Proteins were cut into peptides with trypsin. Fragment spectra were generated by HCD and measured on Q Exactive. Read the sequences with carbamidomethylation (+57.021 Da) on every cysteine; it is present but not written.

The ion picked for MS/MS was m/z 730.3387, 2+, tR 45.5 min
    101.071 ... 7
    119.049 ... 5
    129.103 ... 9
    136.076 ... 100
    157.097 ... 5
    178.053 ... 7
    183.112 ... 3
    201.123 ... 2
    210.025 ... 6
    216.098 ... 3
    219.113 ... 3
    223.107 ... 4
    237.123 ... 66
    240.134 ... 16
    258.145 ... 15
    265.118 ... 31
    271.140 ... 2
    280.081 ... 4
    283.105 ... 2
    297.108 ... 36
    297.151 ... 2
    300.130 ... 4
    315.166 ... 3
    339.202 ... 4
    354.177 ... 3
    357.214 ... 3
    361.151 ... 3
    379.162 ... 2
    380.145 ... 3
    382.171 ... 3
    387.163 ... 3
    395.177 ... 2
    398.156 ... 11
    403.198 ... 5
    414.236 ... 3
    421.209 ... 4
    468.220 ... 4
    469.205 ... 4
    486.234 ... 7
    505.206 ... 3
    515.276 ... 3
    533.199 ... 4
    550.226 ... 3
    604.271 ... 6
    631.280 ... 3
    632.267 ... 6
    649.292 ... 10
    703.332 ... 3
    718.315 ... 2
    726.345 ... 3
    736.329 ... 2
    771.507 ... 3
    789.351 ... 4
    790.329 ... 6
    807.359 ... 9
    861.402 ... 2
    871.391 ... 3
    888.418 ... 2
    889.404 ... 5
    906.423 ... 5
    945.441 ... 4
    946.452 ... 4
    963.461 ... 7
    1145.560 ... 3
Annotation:
* 101.07 = immonium Q
* 129.10 = VG-CO internal
* 136.08 = immonium Y
* 157.10 = VG internal
* 183.11 = VT-H2O internal
* 201.12 = VT internal
* 216.10 = SQ internal
* 223.11 = a2
* 237.12 = TY-CO internal
* 240.13 = VSA-H2O internal
* 258.15 = VSA internal
* 265.12 = TY internal
* 271.14 = GNV internal
* 297.11 = y2
* 300.13 = QGN internal
* 315.17 = SAVG internal
* 357.21 = VSAV internal
* 361.15 = b3-H2O
* 379.16 = b3
* 380.15 = y3-H2O
* 387.16 = SQGN internal
* 398.16 = y3
* 421.21 = GVTY internal
* 533.20 = b5-NH3
* 550.23 = b5
* 631.28 = b6-H2O
* 632.27 = b6-NH3
* 649.29 = b6
* 718.32 = b7-H2O
* 736.33 = b7
* 789.35 = b8-H2O
* 790.33 = b8-NH3
* 807.36 = b8
* 888.42 = b9-H2O
* 889.40 = b9-NH3
* 906.42 = b9
* 945.44 = b10-H2O
* 946.45 = b10-H2O isotope
* 963.46 = b10
* 1145.56 = b12-H2O
Top hit: YSQGNVSAVGVTYD
Confidence in the match: 0.99
Elemental formula: C63H94N16O24; Calculated mass: 1458.6627 Da; Intensity explained: 82%; Bond coverage: 9 of 13; Precursor neutral mass: 1458.663 Da; Stretches of unproven order: Y1-Q3, G4-N5, Y13-D14